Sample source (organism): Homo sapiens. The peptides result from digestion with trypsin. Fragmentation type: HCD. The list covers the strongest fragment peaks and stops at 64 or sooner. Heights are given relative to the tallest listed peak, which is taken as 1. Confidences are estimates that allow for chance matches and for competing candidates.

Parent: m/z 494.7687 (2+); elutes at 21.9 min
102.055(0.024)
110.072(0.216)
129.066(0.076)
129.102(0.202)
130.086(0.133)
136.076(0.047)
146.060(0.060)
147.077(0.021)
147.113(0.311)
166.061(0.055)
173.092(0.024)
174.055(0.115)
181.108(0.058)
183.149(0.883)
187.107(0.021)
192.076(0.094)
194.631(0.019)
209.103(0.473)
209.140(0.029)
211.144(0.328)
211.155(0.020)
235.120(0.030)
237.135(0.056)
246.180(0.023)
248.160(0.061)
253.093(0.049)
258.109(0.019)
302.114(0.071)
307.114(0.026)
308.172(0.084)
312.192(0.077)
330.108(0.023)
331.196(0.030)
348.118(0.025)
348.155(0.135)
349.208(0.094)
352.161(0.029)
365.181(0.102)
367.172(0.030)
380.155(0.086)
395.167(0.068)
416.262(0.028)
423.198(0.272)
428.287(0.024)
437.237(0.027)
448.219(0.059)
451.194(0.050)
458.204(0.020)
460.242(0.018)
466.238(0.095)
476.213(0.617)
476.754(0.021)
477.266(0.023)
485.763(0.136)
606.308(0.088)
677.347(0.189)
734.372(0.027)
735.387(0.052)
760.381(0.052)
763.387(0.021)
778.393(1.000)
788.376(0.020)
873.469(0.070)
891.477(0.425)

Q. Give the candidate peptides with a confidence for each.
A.
* PLTAQ[+0.9840]QTTK	high, 95%

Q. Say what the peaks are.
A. 147.113 (y_1); 248.160 (y_2); 349.208 (y_3); 477.266 (y_4); 606.308 (y_5); 677.347 (y_6); 778.393 (y_7); 891.477 (y_8); 211.144 (b_2); 312.192 (b_3); 129.102 (y_1-H2O); 130.086 (y_1-NH3); 331.196 (y_3-H2O); 460.242 (y_4-NH3); 760.381 (y_7-H2O); 873.469 (y_8-H2O); 437.237 (y_8-H2O++); 183.149 (a_2); 485.763 (precursor-H2O++); 173.092 (internal-TA); 258.109 (internal-Q[+0.9840]Q)